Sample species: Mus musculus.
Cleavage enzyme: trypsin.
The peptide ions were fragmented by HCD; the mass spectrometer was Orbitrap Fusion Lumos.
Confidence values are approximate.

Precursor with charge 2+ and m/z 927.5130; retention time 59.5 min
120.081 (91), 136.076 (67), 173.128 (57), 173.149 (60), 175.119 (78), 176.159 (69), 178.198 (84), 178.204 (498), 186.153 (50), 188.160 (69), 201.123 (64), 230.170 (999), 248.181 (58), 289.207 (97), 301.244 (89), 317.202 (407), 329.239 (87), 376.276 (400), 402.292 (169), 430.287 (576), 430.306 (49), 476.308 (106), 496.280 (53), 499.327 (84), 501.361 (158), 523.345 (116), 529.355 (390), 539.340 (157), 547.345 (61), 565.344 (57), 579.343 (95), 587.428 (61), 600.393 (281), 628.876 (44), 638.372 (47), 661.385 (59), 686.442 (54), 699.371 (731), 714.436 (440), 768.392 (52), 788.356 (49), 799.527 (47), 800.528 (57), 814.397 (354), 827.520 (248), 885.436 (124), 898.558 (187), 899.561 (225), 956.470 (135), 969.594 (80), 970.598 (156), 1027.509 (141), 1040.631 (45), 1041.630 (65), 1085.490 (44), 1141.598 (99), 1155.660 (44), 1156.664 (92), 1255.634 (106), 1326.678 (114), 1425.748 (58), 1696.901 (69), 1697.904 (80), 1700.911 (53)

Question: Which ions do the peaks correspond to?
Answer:
376.276: y1
539.340: y2
699.371: y3
814.397: y4
885.436: y5
956.470: y6
1027.509: y7
317.202: b1
430.287: b2
529.355: b3
600.393: b4
714.436: b5
827.520: b6
898.558: b7
969.594: b8
1040.631: b9
1155.660: b10
289.207: a1
402.292: a2
501.361: a3
686.442: a5
799.527: a6
136.076: immonium Y
230.170: cleaved tag

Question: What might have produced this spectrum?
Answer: (tmt)-SLVANLAAAN(deam)C(cam)YK(tmt) (0.99)

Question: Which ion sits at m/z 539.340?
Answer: You are looking at y2 at m/z 539.340, which corresponds to the last 2 residues (YK), charge 1+.